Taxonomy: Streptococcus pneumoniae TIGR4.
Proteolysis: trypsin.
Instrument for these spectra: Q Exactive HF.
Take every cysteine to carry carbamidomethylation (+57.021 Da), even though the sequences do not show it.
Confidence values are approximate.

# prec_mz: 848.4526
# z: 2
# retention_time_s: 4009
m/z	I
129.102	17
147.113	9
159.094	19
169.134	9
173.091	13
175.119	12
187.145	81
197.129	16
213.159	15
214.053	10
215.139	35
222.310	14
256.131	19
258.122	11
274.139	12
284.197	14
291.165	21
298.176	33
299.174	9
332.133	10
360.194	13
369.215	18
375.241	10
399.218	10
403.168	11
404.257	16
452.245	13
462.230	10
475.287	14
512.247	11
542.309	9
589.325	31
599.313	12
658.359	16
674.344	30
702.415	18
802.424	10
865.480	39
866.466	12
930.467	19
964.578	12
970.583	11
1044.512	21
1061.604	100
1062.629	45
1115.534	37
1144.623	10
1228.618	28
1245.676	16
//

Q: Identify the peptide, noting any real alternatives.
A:
1. TLTATM[Oxidation]PVYLNALSGK [0.99]

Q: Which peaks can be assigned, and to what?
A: y1-H2O at 129.102; y1 at 147.113; int TA at 173.091; a2 at 187.145; b2-H2O at 197.129; b2 at 215.139; y3-NH3 at 274.139; y3 at 291.165; b3-H2O at 298.176; int LNA at 299.174; int PVY at 360.194; b4-H2O at 369.215; y4 at 404.257; y5 at 475.287; y6 at 589.325; int PVYLNA at 658.359; y7 at 702.415; y8 at 865.480; y10 at 1061.604
Another precursor seems to contribute: VLAWLANGAQPSDTVR (2+, m/z 849.45): y1 at 175.119; b2 at 213.159; b3 at 284.197; y6 at 674.344; y9 at 930.467; y10 at 1044.512